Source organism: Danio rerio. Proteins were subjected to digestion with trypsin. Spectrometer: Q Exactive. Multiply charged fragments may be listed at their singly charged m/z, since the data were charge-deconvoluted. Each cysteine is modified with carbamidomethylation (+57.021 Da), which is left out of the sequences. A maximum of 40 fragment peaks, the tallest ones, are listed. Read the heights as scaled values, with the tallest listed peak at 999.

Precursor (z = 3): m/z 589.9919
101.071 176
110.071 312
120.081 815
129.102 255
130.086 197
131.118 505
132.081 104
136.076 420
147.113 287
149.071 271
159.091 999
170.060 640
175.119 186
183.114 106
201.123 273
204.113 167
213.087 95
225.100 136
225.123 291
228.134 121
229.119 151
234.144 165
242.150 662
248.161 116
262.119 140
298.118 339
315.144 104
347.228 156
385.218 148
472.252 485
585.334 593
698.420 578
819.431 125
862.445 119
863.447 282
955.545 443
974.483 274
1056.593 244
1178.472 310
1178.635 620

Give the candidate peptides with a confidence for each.
1. LQLNDQTGSLIISHTK: 0.99

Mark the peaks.
imm. Q at 101.071, imm. H at 110.071, y1-H2O at 129.102, y1-NH3 at 130.086, y1 at 147.113, b2-NH3 at 225.123, b2 at 242.150, y2 at 248.161, y3 at 385.218, y4 at 472.252, y5 at 585.334, y6 at 698.420, y15-NH3(2+) at 819.431, y9 at 955.545, y10 at 1056.593

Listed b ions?
b2.

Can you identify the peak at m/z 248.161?
Ion: y2. m/z: 248.161. Corresponds to the last 2 residues (TK), charge 1+.